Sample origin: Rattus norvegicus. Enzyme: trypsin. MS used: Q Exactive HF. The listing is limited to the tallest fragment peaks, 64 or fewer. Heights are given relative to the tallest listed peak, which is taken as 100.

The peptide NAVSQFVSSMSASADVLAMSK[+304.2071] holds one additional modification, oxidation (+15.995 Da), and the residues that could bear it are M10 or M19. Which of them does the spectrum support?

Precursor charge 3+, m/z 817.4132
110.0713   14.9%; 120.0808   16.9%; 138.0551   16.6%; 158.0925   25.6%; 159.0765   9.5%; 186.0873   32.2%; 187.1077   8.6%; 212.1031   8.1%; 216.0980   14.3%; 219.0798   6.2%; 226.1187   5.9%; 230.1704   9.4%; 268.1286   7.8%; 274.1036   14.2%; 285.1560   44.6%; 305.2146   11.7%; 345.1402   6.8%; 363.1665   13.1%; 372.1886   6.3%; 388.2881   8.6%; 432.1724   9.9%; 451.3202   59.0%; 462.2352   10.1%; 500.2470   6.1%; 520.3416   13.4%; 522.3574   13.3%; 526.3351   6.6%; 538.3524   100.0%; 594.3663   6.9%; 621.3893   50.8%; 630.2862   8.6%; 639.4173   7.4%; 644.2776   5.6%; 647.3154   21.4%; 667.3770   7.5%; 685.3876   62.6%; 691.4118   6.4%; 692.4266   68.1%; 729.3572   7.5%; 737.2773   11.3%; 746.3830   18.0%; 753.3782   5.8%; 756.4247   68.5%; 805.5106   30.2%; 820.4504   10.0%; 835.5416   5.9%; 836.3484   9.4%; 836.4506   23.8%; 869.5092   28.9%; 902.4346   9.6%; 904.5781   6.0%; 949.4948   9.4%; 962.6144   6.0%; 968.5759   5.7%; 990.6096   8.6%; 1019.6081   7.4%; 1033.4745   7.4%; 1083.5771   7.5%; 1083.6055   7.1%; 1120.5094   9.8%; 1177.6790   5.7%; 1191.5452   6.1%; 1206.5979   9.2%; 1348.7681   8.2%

With the modification on M19 there is a fit to y3 at 685.3876, y4 at 756.4247 and y5 at 869.5092; with it on M10 there is not. The modification is located at M19, i.e. NAVSQFVSSMSASADVLAM[+15.9949]SK[+304.2071].

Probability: 99%
Annotated peaks:
y2	538.35
y4	756.42
y4-CH4SO	692.43
y3	685.39
y1	451.32
y3-CH4SO	621.39
b3	285.16
b2	186.09
y5-CH4SO	805.51
y5	869.51
a2	158.09
b6	647.32
b7	746.38
immonium F	120.08
internal SQ	216.10
internal SAD	274.10
y2-H2O	520.34
internal SQF	363.17
cleaved tag	305.21
internal VSQF	462.24
b11-H2O	1120.51
b9-H2O	902.43
internal SA	159.08
internal VS	187.11
b6-NH3	630.29
b3-NH3	268.13
y3-H2O	667.38
b7-NH3	729.36
b10-H2O	1033.47
y7-CH4SO	1019.61
y7	1083.61
internal ASAD	345.14
b4	372.19
internal SM	219.08
b5	500.25
b12-H2O	1191.55
y6-CH4SO	904.58
y9-CH4SO	1177.68
y6	968.58